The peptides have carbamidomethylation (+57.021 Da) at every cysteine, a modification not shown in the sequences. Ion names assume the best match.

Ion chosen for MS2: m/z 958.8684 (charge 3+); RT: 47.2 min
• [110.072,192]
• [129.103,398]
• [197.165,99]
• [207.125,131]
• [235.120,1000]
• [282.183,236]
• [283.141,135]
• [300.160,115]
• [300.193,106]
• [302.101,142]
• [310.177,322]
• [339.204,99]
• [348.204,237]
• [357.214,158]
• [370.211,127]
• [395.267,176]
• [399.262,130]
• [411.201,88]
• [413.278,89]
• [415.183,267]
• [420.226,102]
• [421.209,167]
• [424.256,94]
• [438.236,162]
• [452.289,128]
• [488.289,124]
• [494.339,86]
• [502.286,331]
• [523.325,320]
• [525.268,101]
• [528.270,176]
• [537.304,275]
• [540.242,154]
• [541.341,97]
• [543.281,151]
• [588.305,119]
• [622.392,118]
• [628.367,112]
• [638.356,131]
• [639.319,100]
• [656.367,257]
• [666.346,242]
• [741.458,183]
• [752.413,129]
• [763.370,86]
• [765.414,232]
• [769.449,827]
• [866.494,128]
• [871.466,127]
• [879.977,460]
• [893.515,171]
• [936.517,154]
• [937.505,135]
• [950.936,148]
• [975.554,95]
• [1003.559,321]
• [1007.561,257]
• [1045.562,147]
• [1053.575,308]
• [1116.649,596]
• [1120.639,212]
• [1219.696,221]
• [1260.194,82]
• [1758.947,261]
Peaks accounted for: 310.18 [y2], 438.24 [y3], 537.30 [y4], 666.35 [y5], 765.41 [y6], 893.52 [y7], 1007.56 [y8], 1120.64 [y9], 1219.70 [y10], 1758.95 [y15], 879.98 [y15^2], 936.52 [y16^2], 1053.58 [y18^2], 357.21 [b3], 543.28 [b5], 656.37 [b6], 769.45 [b7], 866.49 [b8], 1003.56 [b9], 502.29 [b9^2], 1116.65 [b10], 129.10 [y1-H2O], 420.23 [y3-H2O], 421.21 [y3-NH3], 871.47 [y15-NH3^2], 339.20 [b3-H2O], 525.27 [b5-H2O], 638.36 [b6-H2O], 752.41 [b7-NH3], 628.37 [a6], 741.46 [a7], 207.13 [PH-CO internal], 235.12 [PH internal], 282.18 [IPA internal], 283.14 [PAN internal], 302.10 [DGE internal], 348.20 [IPH internal], 411.20 [PANQ internal], 415.18 [LDGE internal], 540.24 [PANQE internal], 110.07 [imm. H]
Best hit: KLDGEIIPHIPANQEVLNKVEVQYK
How sure: high
Modified residues: none
Theoretical neutral mass: 2873.5651 Da
Source protein: Adenylosuccinate synthetase isozyme 2 (ADSS2, P30520)
Residues: 379-403
Organism: Homo sapiens
Measured neutral mass: 2873.583 Da
Order taken from the database: K1-D3, G4-E5, P11-E15, Y24-K25

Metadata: Sample: Homo sapiens. Fragmented using HCD.